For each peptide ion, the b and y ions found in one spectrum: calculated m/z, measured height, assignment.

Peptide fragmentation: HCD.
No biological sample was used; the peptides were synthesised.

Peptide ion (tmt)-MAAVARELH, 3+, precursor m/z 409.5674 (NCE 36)
    156.08 <100.0> [y1]
    479.77 <21.0> [b7^2]
    503.28 <21.0> [b3]
    432.25 <15.0> [b2]
    415.25 <12.0> [b6^2]
    625.34 <6.0> [y5]
    602.35 <5.0> [b4]
    269.16 <4.0> [y2]
    361.21 <4.0> [b1]
    866.48 <4.0> [y8]
    536.31 <3.0> [b8^2]
    724.41 <3.0> [y6]
    795.45 <2.0> [y7]

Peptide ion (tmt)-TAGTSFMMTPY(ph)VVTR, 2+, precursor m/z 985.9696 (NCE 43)
    175.12 <100.0> [y1]
    331.22 <66.0> [b1]
    794.42 <52.0> [b6]
    925.47 <43.0> [b7]
    647.36 <42.0> [b5]
    276.17 <38.0> [y2]
    402.26 <38.0> [b2]
    459.28 <38.0> [b3]
    560.32 <36.0> [b4]
    814.39 <31.0> [y6]
    375.24 <18.0> [y3]
    1056.51 <17.0> [b8]
    474.30 <12.0> [y4]
    915.43 <12.0> [y7]
    1157.55 <10.0> [b9]
    1046.47 <5.0> [y8]
    1177.51 <5.0> [y9]

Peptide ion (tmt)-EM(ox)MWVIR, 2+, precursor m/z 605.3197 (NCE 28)
    175.12 <100.0> [y1]
    922.44 <33.3> [b5]
    359.21 <16.7> [b1]
    637.29 <16.7> [b3]
    823.37 <16.7> [b4]

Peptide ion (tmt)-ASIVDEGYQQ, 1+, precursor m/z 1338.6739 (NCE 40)
    388.24 <100.0> [b2]
    301.21 <42.0> [b1]
    501.32 <35.0> [b3]
    715.42 <33.0> [b5]
    600.39 <10.0> [b4]
    844.46 <6.0> [b6]
    901.48 <4.0> [b7]

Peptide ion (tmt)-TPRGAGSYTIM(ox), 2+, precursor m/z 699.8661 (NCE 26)
    617.34 <100.0> [b10^2]
    560.80 <42.0> [b9^2]
    166.05 <29.0> [y1]
    1120.59 <13.0> [b9]
    1233.68 <13.0> [b10]
    279.14 <12.0> [y2]
    331.22 <12.0> [b1]
    1068.51 <11.0> [y10]
    510.28 <5.0> [b8^2]
    1019.55 <5.0> [b8]
    380.18 <4.0> [y3]
    428.75 <2.0> [b7^2]
    584.37 <2.0> [b3]
    356.72 <1.0> [b5^2]
    534.76 <1.0> [y10^2]
    712.43 <1.0> [b5]
    815.36 <1.0> [y8]
    856.48 <1.0> [b7]

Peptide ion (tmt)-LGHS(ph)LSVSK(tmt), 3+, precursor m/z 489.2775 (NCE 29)
    463.31 <100.0> [y2]
    649.41 <49.0> [y4]
    562.38 <39.0> [y3]
    376.28 <36.0> [y1]
    352.67 <34.0> [b4^2]
    269.17 <13.0> [b3^2]
    537.33 <11.0> [b3]
    452.73 <9.0> [b6^2]
    343.25 <7.0> [b1]
    400.28 <7.0> [b2]
    409.21 <7.0> [b5^2]
    762.49 <5.0> [y5]

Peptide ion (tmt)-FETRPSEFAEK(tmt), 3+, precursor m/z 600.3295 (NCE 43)
    376.28 <100.0> [y1]
    506.28 <95.0> [b2]
    576.36 <88.0> [y3]
    505.32 <74.0> [y2]
    377.24 <60.0> [b1]
    723.42 <54.0> [y4]
    1036.55 <42.0> [y7]
    647.35 <39.0> [y9^2]
    607.33 <35.0> [b3]
    538.78 <21.0> [b7^2]
    939.50 <19.0> [y6]
    382.22 <18.0> [b4^2]
    712.36 <16.0> [b10^2]
    612.32 <12.0> [b8^2]
    852.47 <11.0> [y5]
    711.87 <7.0> [y10^2]
    763.43 <6.0> [b4]
    1076.56 <6.0> [b7]
    518.78 <5.0> [y7^2]
    1423.71 <5.0> [b10]
    474.26 <4.0> [b6^2]

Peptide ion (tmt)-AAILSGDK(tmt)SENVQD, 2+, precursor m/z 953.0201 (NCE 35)
    372.24 <100.0> [b2]
    485.33 <76.0> [b3]
    772.94 <73.0> [b11^2]
    301.21 <57.0> [b1]
    598.41 <39.0> [b4]
    857.49 <30.0> [b7]
    822.47 <29.0> [b12^2]
    715.92 <27.0> [b10^2]
    886.50 <22.0> [b13^2]
    1048.55 <19.0> [y7]
    685.44 <14.0> [b5]
    607.88 <12.0> [b8^2]
    1307.63 <12.0> [y10]
    1420.71 <10.0> [y11]
    651.40 <9.0> [b9^2]
    262.10 <7.0> [y2]
    1220.60 <7.0> [y9]
    742.47 <4.0> [b6]
    1533.80 <4.0> [y12]
    1604.83 <3.0> [y13]
    1163.57 <2.0> [y8]
    134.04 <1.0> [y1]
    361.17 <1.0> [y3]
    1301.78 <1.0> [b9]
    1544.87 <1.0> [b11]

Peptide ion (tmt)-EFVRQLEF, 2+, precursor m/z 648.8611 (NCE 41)
    506.28 <100.0> [b2]
    605.35 <75.0> [b3]
    359.21 <55.4> [b1]
    381.23 <45.7> [b4^2]
    938.51 <39.1> [y7]
    166.09 <38.0> [y1]
    761.45 <33.7> [b4]
    566.32 <23.9> [b7^2]
    791.44 <18.5> [y6]
    692.37 <13.0> [y5]
    445.26 <12.0> [b5^2]
    501.80 <8.7> [b6^2]

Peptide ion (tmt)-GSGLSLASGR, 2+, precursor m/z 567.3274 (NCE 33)
    631.36 <100.0> [b5]
    815.48 <92.0> [b7]
    175.12 <88.0> [y1]
    744.45 <79.0> [b6]
    544.33 <59.0> [b4]
    902.51 <46.0> [b8]
    959.54 <38.0> [b9]
    287.19 <33.0> [b1]
    847.46 <33.0> [y9]
    590.33 <27.0> [y6]
    760.43 <27.0> [y8]
    374.22 <23.0> [b2]
    319.17 <15.0> [y3]
    431.25 <14.0> [b3]
    232.14 <12.0> [y2]
    390.21 <10.0> [y4]

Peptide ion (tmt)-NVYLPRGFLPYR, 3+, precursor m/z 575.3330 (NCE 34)
    175.12 <100.0> [y1]
    645.38 <96.0> [b9^2]
    606.34 <59.0> [b3]
    775.44 <51.0> [b11^2]
    443.28 <45.0> [b2]
    719.43 <31.0> [b4]
    486.80 <29.0> [b6^2]
    588.84 <28.0> [b8^2]
    752.41 <27.0> [y6]
    435.24 <19.0> [y3]
    693.91 <15.0> [b10^2]
    344.21 <13.0> [b1]
    503.29 <11.0> [y8^2]
    690.89 <11.0> [y11^2]
    641.36 <10.0> [y10^2]
    548.32 <8.0> [y4]
    559.83 <6.0> [y9^2]
    695.39 <5.0> [y5]
    515.31 <3.0> [b7^2]
    218.12 <2.0> [y3^2]
    338.18 <2.0> [y2]
    1289.76 <1.0> [b9]

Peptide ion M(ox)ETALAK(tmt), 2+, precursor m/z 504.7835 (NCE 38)
    447.31 <100.0> [y2]
    376.28 <74.0> [y1]
    560.40 <60.0> [y3]
    631.43 <55.0> [y4]
    277.09 <47.0> [b2]
    732.48 <36.0> [y5]
    378.13 <20.0> [b3]
    861.52 <6.0> [y6]
    449.17 <5.0> [b4]

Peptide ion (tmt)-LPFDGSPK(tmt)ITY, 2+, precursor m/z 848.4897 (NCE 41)
    343.25 <100.0> [b1]
    850.52 <62.0> [y5]
    702.40 <47.0> [b4]
    994.58 <47.0> [y7]
    1353.73 <23.0> [y10]
    1109.60 <22.0> [y8]
    846.46 <10.0> [b6]
    937.56 <10.0> [y6]
    650.89 <9.0> [b8^2]
    1256.67 <9.0> [y9]
    587.38 <8.0> [b3]
    753.47 <7.0> [y4]
    440.31 <6.0> [b2]
    759.42 <6.0> [b5]
    707.43 <3.0> [b9^2]
    182.08 <2.0> [y1]

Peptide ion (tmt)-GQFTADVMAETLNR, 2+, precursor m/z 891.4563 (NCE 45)
    849.43 <100.0> [b6]
    175.12 <66.0> [y1]
    415.25 <61.0> [b2]
    287.19 <56.0> [b1]
    562.32 <31.0> [b3]
    503.29 <27.0> [y4]
    933.48 <22.0> [y8]
    948.50 <22.0> [b7]
    663.37 <21.0> [b4]
    289.16 <12.0> [y2]
    734.40 <11.0> [b5]
    402.25 <10.0> [y3]
    1079.54 <6.0> [b8]
    703.37 <5.0> [y6]
    834.41 <4.0> [y7]
    632.34 <3.0> [y5]
    1048.51 <3.0> [y9]
    1119.55 <3.0> [y10]
    1150.58 <2.0> [b9]
    1220.59 <2.0> [y11]
    1367.66 <1.0> [y12]